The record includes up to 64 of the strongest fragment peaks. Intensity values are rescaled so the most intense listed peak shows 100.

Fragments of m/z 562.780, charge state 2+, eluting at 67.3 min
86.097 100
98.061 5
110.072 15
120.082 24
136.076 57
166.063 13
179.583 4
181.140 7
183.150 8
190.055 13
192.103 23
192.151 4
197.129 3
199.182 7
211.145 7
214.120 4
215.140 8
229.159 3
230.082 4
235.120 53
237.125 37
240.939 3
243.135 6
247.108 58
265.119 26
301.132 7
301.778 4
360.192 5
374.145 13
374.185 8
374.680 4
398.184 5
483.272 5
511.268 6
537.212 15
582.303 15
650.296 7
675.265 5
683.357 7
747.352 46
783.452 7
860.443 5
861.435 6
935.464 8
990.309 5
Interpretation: YTLPLYHAM(+15.99) (prob. 99%)
Modified residues: oxidation on M9
Molecular formula: C53H77N11O14S
Monoisotopic mass: 1123.5372 Da
Explained intensity: 67%
Bonds covered: 5 of 8
Species: Homo sapiens
Precursor neutral mass: 1123.545 Da
Explained peaks: immonium L/I at 86.097 | immonium H at 110.072 | immonium Y at 136.076 | internal LP-CO at 183.150 | internal TL-H2O at 197.129 | internal LP at 211.145 | internal TL at 215.140 | a2 at 237.125 | b2-H2O at 247.108 | b2 at 265.119 | internal YH at 301.132 | b3-H2O at 360.192 | y3 at 374.145 | y6²⁺ at 374.185 | internal PLYH at 511.268 | y4 at 537.212 | internal PLYHA at 582.303 | y5 at 650.296 | y6-CH4SO at 683.357 | y6 at 747.352 | y7 at 860.443

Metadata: The sample material stems from Homo sapiens. Conditions of this sample: material: cultured cells; fraction: HILIC fraction 05. Fragmented by HCD.